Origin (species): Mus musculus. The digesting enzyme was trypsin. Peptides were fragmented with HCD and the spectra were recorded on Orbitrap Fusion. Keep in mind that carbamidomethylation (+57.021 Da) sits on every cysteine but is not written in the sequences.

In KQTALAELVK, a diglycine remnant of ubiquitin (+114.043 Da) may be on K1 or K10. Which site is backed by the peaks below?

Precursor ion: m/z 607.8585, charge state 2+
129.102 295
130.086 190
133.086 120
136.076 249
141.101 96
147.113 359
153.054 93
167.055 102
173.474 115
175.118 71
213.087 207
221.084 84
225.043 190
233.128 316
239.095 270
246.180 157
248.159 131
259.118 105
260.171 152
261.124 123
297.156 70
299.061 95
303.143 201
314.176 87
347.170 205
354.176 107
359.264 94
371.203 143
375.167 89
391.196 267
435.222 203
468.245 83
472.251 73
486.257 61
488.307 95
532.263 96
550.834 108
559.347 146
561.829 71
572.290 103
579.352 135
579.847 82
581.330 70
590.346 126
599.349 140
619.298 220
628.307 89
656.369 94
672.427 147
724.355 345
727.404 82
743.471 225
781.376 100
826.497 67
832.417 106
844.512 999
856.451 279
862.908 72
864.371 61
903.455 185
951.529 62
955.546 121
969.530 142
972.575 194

The answer is K1, corresponding to K(gg)QTALAELVK. Fits K1, not K10: y1 at 147.113, y8 at 844.512 and b7 at 856.451.

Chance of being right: 0.99
Ions assigned: 147.11 is y1, 246.18 is y2, 359.26 is y3, 488.31 is y4, 559.35 is y5, 672.43 is y6, 743.47 is y7, 844.51 is y8, 972.58 is y9, 371.20 is b2, 472.25 is b3, 656.37 is b5, 727.40 is b6, 856.45 is b7, 969.53 is b8, 129.10 is y1-H2O, 130.09 is y1-NH3, 826.50 is y8-H2O, 955.55 is y9-NH3, 354.18 is b2-NH3, 951.53 is b8-H2O, 599.35 is precursor-NH3^2